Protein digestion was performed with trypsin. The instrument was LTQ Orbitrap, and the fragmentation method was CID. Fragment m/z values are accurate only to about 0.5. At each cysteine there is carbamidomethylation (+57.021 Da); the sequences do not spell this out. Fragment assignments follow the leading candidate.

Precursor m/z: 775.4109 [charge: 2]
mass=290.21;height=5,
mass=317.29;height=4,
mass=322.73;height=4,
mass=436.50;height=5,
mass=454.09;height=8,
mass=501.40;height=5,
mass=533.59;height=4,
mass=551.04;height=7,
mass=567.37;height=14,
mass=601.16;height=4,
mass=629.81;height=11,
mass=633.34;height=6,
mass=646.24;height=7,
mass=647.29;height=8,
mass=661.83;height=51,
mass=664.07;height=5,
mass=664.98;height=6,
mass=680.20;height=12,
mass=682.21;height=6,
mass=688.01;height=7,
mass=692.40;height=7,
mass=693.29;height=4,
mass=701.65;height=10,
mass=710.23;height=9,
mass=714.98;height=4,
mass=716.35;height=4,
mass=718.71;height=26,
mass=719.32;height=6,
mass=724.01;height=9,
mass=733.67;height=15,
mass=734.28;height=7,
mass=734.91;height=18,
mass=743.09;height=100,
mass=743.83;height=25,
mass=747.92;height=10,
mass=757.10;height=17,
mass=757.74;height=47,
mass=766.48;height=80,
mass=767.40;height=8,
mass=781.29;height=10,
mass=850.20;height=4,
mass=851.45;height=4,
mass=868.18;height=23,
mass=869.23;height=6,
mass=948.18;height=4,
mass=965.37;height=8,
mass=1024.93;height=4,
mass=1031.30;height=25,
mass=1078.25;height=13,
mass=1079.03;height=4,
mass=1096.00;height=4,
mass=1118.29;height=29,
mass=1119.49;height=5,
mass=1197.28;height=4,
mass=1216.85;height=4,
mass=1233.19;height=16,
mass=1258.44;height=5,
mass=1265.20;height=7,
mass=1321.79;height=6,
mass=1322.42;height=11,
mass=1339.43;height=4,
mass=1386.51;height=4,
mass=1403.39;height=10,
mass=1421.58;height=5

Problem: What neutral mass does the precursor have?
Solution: 1548.807 Da, obtained as 2 × (m/z − 1.00728).

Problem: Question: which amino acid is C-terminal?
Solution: Lysine, i.e. K.

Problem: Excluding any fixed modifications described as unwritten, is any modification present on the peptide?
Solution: Yes, modified as follows: oxidation on M4.

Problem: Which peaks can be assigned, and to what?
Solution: y4 = 454.09 | y5 = 567.37 | y12(2+) = 661.83 | b6-18 = 664.07 | b6-17 = 664.98 | y6 = 680.20 | b6 = 682.21 | y13(2+) = 718.71 | precursor-18(2+) = 766.48 | y7 = 781.29 | y8-18 = 850.20 | y8 = 868.18 | y8 13C = 869.23 | b9-18 = 965.37 | y9 = 1031.30 | b10-18 = 1078.25 | y10 = 1118.29 | y10 13C = 1119.49 | b11 = 1233.19 | y12 = 1322.42 | b13-17 = 1386.51 | b13 = 1403.39

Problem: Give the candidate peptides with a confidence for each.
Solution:
1) INGM[+15.9949]SYSTLIHGLK [near certain, 99%]